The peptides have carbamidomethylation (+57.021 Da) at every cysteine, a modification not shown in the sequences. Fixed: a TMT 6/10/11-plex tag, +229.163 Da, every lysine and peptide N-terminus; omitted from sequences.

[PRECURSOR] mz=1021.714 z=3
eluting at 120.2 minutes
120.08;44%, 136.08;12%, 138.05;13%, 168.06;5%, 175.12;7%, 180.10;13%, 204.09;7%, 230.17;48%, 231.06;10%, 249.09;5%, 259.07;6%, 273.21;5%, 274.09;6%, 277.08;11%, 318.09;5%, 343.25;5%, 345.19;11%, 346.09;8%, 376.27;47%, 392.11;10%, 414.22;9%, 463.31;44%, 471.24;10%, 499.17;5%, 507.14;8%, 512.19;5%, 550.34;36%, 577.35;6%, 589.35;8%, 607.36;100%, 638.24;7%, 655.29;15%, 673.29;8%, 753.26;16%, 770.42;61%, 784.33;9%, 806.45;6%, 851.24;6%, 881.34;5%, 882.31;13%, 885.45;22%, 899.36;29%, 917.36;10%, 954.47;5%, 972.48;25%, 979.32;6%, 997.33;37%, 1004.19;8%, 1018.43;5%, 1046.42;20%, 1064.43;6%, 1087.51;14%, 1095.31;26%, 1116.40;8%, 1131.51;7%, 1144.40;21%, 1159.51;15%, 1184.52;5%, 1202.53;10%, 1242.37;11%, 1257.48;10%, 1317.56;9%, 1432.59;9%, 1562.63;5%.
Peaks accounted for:
- 376.27: y1
- 463.31: y2
- 550.34: y3
- 607.36: y4
- 770.42: y5
- 885.45: y6
- 972.48: y7
- 1087.51: y8
- 1202.53: y9
- 1317.56: y10
- 1432.59: y11
- 345.19: b1
- 512.19: b2
- 851.24: b5
- 1095.31: b7
- 1242.37: b8
- 589.35: y4-H2O
- 954.47: y7-H2O
- 1184.52: y9-H2O
- 414.22: b2-H3PO4
- 471.24: b3-H3PO4
- 638.24: b4-H3PO4
- 753.26: b5-H3PO4
- 882.31: b6-H3PO4
- 997.33: b7-H3PO4
- 1144.40: b8-H3PO4
- 1257.48: b9-H3PO4
- 231.06: internal DD
- 249.09: internal M(+15.99)E-CO
- 259.07: internal M(+15.99)E-H2O
- 277.08: internal M(+15.99)E
- 318.09: internal DDS
- 346.09: internal DDD
- 392.11: internal M(+15.99)ED
- 507.14: internal M(+15.99)EDD
- 120.08: imm. F
- 136.08: imm. Y
- 230.17: intact tag
Putative peptide: DS(+79.97)GS(+79.97)DEDFLM(+15.99)EDDDDSDYGSSK, 99%
Share of listed intensity explained: 76% | Protein match: Nuclear ubiquitous casein and cyclin-dependent kinase substrate 1 (NUCKS1, Q9H1E3) | Residues: 129-150 | Organism: Homo sapiens | Measured neutral mass: 3062.120 Da | Order not fixed by the main ion series: G3-D5, E6-D7, L9-E11

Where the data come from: Taxon: Homo sapiens. Recorded for this sample: material: cells; medium: IMDM with GlutaMAX and 10% fetal bovine serum; extract: pSer/pThr phosphopeptides (Ti4+-IMAC). Protein cleavage by trypsin. Instrument: Q Exactive Plus, HCD.